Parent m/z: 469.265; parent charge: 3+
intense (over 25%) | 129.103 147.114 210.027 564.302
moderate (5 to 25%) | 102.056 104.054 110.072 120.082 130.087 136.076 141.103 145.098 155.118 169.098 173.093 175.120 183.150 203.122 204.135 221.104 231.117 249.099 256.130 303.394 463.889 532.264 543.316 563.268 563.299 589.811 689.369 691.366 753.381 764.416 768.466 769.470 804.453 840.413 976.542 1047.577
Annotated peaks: y1 +K (147.114) | y5 (563.268) | y6 +K (691.366) | y7 +L (804.453) | y9 +TA (976.542) | y10 +A (1047.577) | y11 2+ +M (589.811) | y1-H2O (129.103) | y1-NH3 (130.087) | y3-H2O 2+ (173.093) | imm(E) (102.056) | imm(M) (104.054)
Top hit: KVMATALKEASEK
Estimated confidence: high
Could also be: nothing close
Modifications: none
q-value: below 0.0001
Taxon: Drosophila melanogaster
Residues the ladder does not order: K1-V2, T5-A6, E9-E12

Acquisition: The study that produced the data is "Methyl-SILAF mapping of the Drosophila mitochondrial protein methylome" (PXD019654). The sample derives from Drosophila melanogaster. Digestion: trypsin. Fragmentation = HCD.